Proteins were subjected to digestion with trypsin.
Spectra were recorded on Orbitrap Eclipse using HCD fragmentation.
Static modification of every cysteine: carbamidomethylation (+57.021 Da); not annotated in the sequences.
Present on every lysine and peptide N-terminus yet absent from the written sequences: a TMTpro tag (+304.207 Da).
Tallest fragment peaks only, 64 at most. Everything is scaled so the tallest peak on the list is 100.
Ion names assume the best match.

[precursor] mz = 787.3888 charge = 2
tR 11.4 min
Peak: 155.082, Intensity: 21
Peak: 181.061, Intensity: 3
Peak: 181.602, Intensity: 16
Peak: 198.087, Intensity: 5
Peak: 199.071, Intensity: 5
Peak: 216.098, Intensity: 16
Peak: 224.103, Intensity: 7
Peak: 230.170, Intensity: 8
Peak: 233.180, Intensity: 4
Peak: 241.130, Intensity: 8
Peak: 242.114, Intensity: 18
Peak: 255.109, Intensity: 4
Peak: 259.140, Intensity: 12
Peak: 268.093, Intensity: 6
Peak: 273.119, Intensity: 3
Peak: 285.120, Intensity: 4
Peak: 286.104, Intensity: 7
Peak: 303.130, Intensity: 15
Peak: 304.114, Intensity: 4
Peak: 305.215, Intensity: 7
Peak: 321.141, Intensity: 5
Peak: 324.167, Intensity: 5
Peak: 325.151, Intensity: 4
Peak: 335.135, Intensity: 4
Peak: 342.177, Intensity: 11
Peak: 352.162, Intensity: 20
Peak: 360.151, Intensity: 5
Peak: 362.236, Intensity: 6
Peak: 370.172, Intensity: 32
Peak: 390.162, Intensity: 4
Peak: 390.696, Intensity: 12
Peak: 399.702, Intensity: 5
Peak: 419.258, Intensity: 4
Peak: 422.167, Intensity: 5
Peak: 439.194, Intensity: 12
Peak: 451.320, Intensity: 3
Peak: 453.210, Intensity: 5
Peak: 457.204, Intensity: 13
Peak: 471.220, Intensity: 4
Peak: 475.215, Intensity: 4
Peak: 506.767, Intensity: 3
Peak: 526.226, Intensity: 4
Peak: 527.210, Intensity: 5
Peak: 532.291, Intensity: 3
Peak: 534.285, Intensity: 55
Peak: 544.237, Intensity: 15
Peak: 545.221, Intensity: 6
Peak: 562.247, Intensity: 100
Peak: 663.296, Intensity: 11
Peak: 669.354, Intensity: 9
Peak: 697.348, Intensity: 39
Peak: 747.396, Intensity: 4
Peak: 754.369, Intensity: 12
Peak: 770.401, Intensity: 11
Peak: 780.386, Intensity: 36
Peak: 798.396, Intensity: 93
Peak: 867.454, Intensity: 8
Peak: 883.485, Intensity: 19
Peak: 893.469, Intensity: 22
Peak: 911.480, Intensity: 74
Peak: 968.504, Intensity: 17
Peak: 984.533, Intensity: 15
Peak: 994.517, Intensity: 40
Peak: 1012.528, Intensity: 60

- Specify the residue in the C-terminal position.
  Serine, i.e. S.

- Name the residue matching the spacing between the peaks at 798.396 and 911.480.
  The peaks are 113.084 apart, matching leucine or isoleucine (L/I) with residue mass 113.084.

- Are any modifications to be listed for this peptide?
  No modification to report.

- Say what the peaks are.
  321.141: y3 +QSS | 562.247: y6 +PGS | 663.296: y7 +T | 362.236: b1 +G | 419.258: b2 +G | 534.285: b3 +D | 697.348: b4 +Y | 798.396: b5 +T | 911.480: b6 +L | 1012.528: b7 +T | 303.130: y3-H2O | 304.114: y3-NH3 | 390.162: y4-H2O | 544.237: y6-H2O | 545.221: y6-NH3 | 780.386: b5-H2O | 893.469: b6-H2O | 994.517: b7-H2O | 669.354: a4 | 770.401: a5 | 883.485: a6 | 984.533: a7 | 155.082: int. PG | 198.087: int. SQ-H2O | 216.098: int. SQ | 224.103: int. PGS-H2O | 242.114: int. PGS | 255.109: int. GSQ-H2O | 273.119: int. GSQ | 360.151: int. GSQS | 370.172: int. PGSQ | 457.204: int. PGSQS | 305.215: whole tag

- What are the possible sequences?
  GGDYTLTPGSQSS
Reliability: very high

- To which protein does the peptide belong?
  H-2 class I histocompatibility antigen, D-K alpha chain (H2-D1, P14426), residues 341 to 353.

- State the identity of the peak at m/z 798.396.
  Assignment for m/z 798.396: b5, i.e. the first 5 residues (GGDYT), charge 1+.

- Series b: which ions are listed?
  b1, b2, b3, b4, b5, b6 and b7.